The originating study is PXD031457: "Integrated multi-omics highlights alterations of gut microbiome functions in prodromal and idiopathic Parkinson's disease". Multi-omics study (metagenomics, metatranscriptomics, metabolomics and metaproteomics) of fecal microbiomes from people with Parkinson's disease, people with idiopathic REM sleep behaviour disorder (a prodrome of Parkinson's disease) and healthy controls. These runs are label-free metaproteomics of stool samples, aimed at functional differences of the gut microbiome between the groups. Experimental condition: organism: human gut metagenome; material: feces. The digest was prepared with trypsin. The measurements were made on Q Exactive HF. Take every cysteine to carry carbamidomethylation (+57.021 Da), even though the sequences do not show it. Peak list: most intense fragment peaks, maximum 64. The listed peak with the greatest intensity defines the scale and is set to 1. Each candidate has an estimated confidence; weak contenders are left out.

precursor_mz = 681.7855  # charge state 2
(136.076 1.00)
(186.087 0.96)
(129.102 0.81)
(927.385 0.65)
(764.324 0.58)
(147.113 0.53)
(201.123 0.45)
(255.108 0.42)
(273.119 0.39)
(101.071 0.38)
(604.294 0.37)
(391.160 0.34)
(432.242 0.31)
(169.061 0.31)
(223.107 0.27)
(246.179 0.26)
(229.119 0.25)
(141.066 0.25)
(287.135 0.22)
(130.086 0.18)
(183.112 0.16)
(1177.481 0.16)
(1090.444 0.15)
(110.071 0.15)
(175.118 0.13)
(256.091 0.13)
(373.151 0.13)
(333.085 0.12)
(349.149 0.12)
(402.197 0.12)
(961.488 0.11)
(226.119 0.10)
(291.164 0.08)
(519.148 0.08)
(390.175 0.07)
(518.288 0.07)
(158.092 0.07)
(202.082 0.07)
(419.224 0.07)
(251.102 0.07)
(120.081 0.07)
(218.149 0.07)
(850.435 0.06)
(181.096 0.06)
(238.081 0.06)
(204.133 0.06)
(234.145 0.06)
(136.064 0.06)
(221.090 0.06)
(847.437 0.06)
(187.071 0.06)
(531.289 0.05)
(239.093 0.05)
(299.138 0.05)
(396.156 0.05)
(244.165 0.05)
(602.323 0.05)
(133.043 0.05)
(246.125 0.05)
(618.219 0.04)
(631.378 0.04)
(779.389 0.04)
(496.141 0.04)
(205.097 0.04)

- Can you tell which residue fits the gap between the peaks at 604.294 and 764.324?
  Gap of 160.030 observed, consistent with residue mass 160.031 for cysteine (C) with carbamidomethylation.

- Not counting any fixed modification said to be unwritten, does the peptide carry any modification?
  No, nothing to report.

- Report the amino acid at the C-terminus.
  Residue: lysine (K).

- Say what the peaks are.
  136.076 immonium Y; 186.087 b2; 129.102 y1-H2O; 927.385 y8; 764.324 y7; 147.113 y1; 255.108 b3-H2O; 273.119 b3; 604.294 y6; 432.242 y4; 169.061 b2-NH3; 223.107 int SY-CO; 246.179 y2; 130.086 y1-NH3; 1177.481 y10; 1090.444 y9; 256.091 b3-NH3; 333.085 int CGD; 158.092 a2; 202.082 int NS; 251.102 int SY; 187.071 int GE; 133.043 immonium C(cam)

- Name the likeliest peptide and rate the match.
  ANSYYCGDGEVK (99%)
Probably mixed in: EVATNSELVQSGK, 2+, precursor 681.35. Ions: 204.133 y2; 229.119 b2; 291.164 y3; 419.224 y4; 631.378 y6; 961.488 y9